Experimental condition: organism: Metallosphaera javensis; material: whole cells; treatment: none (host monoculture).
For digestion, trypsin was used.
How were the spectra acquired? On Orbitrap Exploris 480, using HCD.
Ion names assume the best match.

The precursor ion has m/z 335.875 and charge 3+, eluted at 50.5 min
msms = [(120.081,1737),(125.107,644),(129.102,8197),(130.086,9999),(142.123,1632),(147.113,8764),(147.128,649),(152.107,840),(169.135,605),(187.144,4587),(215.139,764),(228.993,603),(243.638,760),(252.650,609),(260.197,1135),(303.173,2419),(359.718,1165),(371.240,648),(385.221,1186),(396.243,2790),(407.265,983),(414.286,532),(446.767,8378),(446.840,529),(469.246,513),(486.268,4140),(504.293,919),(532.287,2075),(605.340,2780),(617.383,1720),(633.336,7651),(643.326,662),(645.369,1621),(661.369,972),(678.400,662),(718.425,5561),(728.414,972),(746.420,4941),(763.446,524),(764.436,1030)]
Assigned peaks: immonium F (120.081), y1-H2O (129.102), y1-NH3 (130.086), y1 (147.113), a2 (187.144), b2 (215.139), y2 (260.197), int TIR (371.240), int IRD (385.221), y6²⁺ (396.243), y3 (407.265), y7²⁺ (446.767), int TIRD (486.268), int IRDF (532.287), y5-NH3 (661.369), y5 (678.400), a6 (718.425), b6-H2O (728.414), b6 (746.420)
Proposed sequence: LTIRDFLK
Confidence in the match: 99%
Elemental formula: C47H80N12O12
Monoisotopic mass: 1004.6019 Da
Explained intensity: 71%
Backbone bonds with an ion: 6 of 7
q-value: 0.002
Observed mass: 1004.603 Da
Residues whose order the peaks leave open: R4-D5